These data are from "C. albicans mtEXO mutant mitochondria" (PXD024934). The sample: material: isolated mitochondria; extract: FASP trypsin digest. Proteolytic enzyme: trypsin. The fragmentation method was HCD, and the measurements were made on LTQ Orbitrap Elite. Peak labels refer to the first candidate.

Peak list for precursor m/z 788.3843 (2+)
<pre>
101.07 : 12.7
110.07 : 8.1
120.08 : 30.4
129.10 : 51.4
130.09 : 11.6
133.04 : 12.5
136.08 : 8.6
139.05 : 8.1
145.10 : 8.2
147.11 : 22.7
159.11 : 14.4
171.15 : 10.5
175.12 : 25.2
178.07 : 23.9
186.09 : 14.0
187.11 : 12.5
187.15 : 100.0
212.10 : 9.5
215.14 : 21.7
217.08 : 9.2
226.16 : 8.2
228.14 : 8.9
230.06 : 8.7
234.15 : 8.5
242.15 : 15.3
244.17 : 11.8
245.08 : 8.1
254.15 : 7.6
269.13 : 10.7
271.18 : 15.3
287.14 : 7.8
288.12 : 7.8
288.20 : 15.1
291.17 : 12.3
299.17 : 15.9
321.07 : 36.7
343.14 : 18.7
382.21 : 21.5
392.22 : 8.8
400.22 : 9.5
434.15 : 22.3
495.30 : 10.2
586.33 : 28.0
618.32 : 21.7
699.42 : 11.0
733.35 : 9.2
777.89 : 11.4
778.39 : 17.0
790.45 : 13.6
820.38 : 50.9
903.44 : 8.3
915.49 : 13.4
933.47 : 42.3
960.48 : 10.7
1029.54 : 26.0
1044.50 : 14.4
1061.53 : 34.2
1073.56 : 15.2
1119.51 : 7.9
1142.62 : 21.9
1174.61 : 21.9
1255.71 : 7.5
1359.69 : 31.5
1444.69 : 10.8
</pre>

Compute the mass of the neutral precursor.
1574.754 Da, obtained as 2 × (m/z − 1.00728).

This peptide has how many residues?
Its length is 13 residues.

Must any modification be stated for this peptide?
Yep: carbamidomethylation on C1 and carbamidomethylation on C2.

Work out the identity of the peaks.
133.04 a1; 175.12 y1; 321.07 b2; 434.15 b3; 586.33 y5; 699.42 y6; 915.49 y8; 1029.54 y9; 1142.62 y10; 1255.71 y11

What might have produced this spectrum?
C[Carbamidomethyl]C[Carbamidomethyl]ILNSELPINSR (90%)

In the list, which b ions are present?
b2 and b3.

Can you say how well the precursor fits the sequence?
The theoretical m/z is 788.3845, which gives an error of -0.3 ppm.

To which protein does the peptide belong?
ATP-dependent RNA helicase DBP9 (DBP9, Q5A4P9), residues 289 to 301.

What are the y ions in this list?
y1, y5, y6, y8, y9, y10 and y11.